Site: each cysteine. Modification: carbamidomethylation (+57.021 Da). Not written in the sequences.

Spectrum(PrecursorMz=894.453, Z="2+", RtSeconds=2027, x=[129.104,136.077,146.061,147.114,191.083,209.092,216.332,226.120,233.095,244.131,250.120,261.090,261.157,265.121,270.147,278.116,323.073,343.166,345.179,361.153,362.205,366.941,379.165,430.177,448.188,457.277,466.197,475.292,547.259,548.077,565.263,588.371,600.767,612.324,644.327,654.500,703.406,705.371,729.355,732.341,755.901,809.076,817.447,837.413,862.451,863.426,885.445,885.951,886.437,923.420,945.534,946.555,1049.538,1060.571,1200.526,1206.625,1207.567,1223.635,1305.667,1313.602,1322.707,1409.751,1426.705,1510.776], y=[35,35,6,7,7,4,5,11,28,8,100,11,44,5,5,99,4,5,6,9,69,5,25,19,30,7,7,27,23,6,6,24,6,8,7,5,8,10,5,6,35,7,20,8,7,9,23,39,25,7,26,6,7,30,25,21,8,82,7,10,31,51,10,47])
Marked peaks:
- 147.114: y1
- 261.157: y2
- 362.205: y3
- 475.292: y4
- 588.371: y5
- 703.406: y6
- 817.447: y7
- 945.534: y8
- 1060.571: y9
- 1223.635: y10
- 612.324: y10^2
- 1322.707: y11
- 1409.751: y12
- 705.371: y12^2
- 1510.776: y13
- 755.901: y13^2
- 837.413: y14^2
- 278.116: b2
- 379.165: b3
- 466.197: b4
- 565.263: b5
- 1200.526: b10
- 600.767: b10^2
- 1313.602: b11
- 1426.705: b12
- 129.104: y1-H2O
- 244.131: y2-NH3
- 345.179: y3-NH3
- 457.277: y4-H2O
- 1206.625: y10-NH3
- 1305.667: y11-NH3
- 261.090: b2-NH3
- 361.153: b3-H2O
- 448.188: b4-H2O
- 547.259: b5-H2O
- 250.120: a2
- 885.445: prec-H2O^2
- 885.951: prec-NH3^2
- 265.121: int. YT
- 343.166: int. NN(+0.98)L
- 136.077: imm Y
Peptide call: NYTSVYDKNN(+0.98)LLTNK
Estimated confidence: almost certain
Elemental formula: C78H122N20O28
Order taken from the database: none

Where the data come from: Sample: Homo sapiens. Proteins were cut into peptides with trypsin. Which fragmentation method? HCD.